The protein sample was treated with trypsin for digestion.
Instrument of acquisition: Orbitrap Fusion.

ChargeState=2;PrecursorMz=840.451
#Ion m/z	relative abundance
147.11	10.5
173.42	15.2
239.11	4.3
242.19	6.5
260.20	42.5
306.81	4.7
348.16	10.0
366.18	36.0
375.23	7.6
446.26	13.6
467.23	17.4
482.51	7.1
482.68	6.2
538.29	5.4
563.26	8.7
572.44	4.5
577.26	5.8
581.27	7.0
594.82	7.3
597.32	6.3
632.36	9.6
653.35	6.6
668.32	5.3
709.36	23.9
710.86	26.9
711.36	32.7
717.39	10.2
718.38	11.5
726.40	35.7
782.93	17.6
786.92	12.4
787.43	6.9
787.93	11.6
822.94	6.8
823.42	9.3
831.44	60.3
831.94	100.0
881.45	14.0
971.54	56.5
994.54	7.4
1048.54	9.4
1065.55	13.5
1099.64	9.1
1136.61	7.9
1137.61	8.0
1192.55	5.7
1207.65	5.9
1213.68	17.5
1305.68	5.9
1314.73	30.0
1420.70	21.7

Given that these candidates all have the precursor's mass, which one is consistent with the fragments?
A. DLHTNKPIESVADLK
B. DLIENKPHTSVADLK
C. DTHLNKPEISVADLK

A, i.e. DLHTNKPIESVADLK. b and y ions that find a matching peak: 20 for A, 12 for B and 17 for C.

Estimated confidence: 99%
Peak annotations: y1 (147.11); y2 (260.20); y3 (375.23); y4 (446.26); y6 (632.36); y9 (971.54); y10 (1099.64); y11 (1213.68); y12 (1314.73); y13^2 (726.40); y14^2 (782.93); b3 (366.18); b4 (467.23); b5 (581.27); b6 (709.36); b9 (1048.54); b12 (1305.68); b12^2 (653.35); b13 (1420.70); b13^2 (710.86); y2-H2O (242.19); y13-H2O^2 (717.39); b3-H2O (348.16); b5-H2O (563.26); parent-H2O^2 (831.44); parent-NH3^2 (831.94); b13^2 M+1 (711.36)